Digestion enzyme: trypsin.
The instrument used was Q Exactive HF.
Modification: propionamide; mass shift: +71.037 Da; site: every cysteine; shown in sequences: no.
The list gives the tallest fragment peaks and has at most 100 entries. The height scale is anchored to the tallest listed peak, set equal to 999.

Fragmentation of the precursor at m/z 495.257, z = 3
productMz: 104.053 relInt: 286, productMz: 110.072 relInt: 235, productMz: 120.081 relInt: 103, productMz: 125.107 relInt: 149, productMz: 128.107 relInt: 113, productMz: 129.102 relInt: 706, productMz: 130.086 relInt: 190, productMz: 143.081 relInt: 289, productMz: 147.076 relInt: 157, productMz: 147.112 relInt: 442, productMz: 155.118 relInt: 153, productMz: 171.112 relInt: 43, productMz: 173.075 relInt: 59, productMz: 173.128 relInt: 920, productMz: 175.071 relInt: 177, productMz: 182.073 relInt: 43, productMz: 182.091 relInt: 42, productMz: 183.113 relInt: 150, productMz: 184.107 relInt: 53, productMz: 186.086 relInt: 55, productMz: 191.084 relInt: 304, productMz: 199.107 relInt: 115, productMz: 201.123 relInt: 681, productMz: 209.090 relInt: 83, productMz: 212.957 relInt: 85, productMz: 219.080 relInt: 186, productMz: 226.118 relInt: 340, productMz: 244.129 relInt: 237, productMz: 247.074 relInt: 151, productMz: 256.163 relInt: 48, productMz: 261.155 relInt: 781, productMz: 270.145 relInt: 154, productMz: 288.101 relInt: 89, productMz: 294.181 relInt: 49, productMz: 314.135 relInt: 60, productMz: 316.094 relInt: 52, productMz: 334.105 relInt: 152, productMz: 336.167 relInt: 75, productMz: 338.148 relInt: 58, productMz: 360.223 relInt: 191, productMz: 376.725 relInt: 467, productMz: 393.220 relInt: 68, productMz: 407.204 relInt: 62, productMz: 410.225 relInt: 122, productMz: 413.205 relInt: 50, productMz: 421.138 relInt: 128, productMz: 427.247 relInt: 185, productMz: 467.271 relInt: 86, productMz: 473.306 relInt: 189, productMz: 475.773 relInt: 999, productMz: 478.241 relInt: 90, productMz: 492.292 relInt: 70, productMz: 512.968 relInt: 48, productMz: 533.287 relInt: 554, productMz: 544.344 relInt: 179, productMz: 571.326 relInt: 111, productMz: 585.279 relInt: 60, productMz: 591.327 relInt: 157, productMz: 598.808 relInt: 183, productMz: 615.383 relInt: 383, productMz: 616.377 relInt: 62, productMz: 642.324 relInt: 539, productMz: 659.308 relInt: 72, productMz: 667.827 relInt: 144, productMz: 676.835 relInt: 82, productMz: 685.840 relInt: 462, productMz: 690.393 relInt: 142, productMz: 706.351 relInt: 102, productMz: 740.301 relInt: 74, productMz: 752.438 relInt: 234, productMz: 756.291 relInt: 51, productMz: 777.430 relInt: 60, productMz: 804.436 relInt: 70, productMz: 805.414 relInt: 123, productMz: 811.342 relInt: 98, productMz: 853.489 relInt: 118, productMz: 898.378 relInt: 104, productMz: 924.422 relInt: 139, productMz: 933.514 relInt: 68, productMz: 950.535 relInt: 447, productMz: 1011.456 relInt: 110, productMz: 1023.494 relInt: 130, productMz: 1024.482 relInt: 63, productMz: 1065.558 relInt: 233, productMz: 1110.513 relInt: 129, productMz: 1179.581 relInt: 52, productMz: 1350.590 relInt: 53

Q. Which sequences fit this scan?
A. LSSMDPTHAALVNK [99%]

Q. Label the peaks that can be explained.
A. immonium M 104.053, immonium H 110.072, y1-18 129.102, y1-17 130.086, internal AA 143.081, internal SS-28 147.076, y1 147.112, internal PT-28 171.112, a2 173.128, internal SS 175.071, b2-18 183.113, internal SM-28 191.084, internal PT 199.107, b2 201.123, internal SM 219.080, y2-17 244.129, internal MD 247.074, internal AAL 256.163, y2 261.155, b3-18 270.145, internal DPT 314.135, internal SMD-18 316.094, internal SMD 334.105, internal PTH 336.167, y3 360.223, y7(2+) 376.725, internal PTHA 407.204, internal SSMD 421.138, y8(2+) 427.247, y4 473.306, y9(2+) 475.773, internal PTHAA 478.241, y10(2+) 533.287, y5 544.344, internal PTHAAL 591.327, y11(2+) 598.808, y6 615.383, y12(2+) 642.324, y13-18(2+) 676.835, y13(2+) 685.840, y7 752.438, y8 853.489, y9-17 933.514, y9 950.535, b10 1011.456, y10 1065.558, y11-17 1179.581

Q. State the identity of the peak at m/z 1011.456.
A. m/z 1011.456, ion b10, the first 10 residues (LSSMDPTHAA), charge 1+.